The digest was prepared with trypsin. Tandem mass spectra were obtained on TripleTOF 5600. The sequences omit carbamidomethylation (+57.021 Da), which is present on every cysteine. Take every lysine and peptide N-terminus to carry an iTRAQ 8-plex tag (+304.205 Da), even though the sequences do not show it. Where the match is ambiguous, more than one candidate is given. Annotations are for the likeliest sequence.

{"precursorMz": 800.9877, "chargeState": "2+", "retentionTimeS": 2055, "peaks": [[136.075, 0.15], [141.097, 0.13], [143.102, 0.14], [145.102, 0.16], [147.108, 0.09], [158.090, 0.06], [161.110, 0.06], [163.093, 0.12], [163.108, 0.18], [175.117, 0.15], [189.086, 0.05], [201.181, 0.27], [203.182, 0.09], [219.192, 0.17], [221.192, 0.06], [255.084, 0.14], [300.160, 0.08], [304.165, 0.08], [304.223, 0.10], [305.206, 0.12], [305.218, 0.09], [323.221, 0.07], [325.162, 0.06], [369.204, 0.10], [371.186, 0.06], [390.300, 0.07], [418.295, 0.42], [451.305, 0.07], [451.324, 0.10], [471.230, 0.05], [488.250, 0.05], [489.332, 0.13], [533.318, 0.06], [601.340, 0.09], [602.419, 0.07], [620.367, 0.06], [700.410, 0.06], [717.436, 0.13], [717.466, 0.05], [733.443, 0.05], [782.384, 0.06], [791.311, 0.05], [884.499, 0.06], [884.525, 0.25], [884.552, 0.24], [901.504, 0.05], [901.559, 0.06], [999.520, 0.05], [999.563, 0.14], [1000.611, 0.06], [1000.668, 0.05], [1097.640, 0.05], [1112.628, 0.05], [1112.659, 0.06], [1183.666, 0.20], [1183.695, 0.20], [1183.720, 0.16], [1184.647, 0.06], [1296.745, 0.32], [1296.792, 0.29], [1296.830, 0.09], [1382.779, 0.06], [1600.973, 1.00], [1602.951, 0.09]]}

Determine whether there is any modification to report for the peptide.
No.

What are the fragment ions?
175.12 -> y1 +R, 488.25 -> y4 +QQG, 601.34 -> y5 +I, 700.41 -> y6 +V, 884.53 -> y8 +AL, 999.56 -> y9 +D, 1112.63 -> y10 +L, 1183.67 -> y11 +A, 418.30 -> b1 +L, 489.33 -> b2 +A, 602.42 -> b3 +L, 717.44 -> b4 +D, 901.56 -> b6 +AL, 1000.61 -> b7 +V, 158.09 -> y1-17, 471.23 -> y4-17, 390.30 -> a1

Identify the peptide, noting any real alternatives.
{"LALDALVIQQGR": "99%"}

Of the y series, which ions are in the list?
y1, y4, y5, y6, y8, y9, y10 and y11.